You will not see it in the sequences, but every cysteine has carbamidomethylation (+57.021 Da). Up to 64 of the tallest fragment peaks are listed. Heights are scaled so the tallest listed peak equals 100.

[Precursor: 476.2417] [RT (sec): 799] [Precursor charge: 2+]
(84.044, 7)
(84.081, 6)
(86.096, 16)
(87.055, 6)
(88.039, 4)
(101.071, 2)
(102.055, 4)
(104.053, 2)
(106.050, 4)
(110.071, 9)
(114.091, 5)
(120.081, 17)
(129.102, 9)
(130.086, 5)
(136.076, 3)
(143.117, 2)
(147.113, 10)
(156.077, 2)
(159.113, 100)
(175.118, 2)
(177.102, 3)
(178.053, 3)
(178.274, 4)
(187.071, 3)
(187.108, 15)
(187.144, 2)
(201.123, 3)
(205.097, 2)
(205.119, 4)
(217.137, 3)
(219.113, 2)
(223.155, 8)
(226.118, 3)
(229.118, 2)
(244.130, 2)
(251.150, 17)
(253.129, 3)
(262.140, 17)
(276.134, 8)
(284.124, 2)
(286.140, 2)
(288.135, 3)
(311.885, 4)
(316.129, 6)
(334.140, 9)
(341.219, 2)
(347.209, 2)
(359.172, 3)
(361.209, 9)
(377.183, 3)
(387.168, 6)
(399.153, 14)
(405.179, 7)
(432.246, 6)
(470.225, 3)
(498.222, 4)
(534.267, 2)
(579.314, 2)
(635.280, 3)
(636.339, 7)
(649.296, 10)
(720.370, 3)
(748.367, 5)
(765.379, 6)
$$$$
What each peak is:
y1: 147.113
y2: 262.140
y3: 361.209
y4: 432.246
y5: 579.314
y6: 636.339
y7: 765.379
b2: 187.108
y1-H2O: 129.102
y1-NH3: 130.086
y2-H2O: 244.130
a2: 159.113
int. GF-CO: 177.102
int. EG: 187.071
int. VE-CO: 201.123
int. GF: 205.097
int. FA: 219.113
int. VE: 229.118
int. GFA: 276.134
int. VEG: 286.140
int. EGF-H2O: 316.129
int. EGF: 334.140
int. EGFA: 405.179
imm. E-H2O: 84.044
imm. K-NH3: 84.081
imm. D: 88.039
imm. E: 102.055
imm. F: 120.081
Ranked matches:
1. SVEGFAVDK	secure, 99%
Modified residues: none
Intensity explained: 62%
Backbone bonds with an ion: 7 of 8
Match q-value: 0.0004
Specificity: one end was not made by the enzyme
Order not fixed by the main ion series: S1-V2

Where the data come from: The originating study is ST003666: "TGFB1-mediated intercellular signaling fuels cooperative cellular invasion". This sample is of Homo sapiens origin. Recorded for this sample: material: conditioned medium; strain: follower subpopulation. Digestion of the proteins employed trypsin. Instrument = Thermo Orbitrap Fusion Lumos Tribrid; fragmentation = HCD.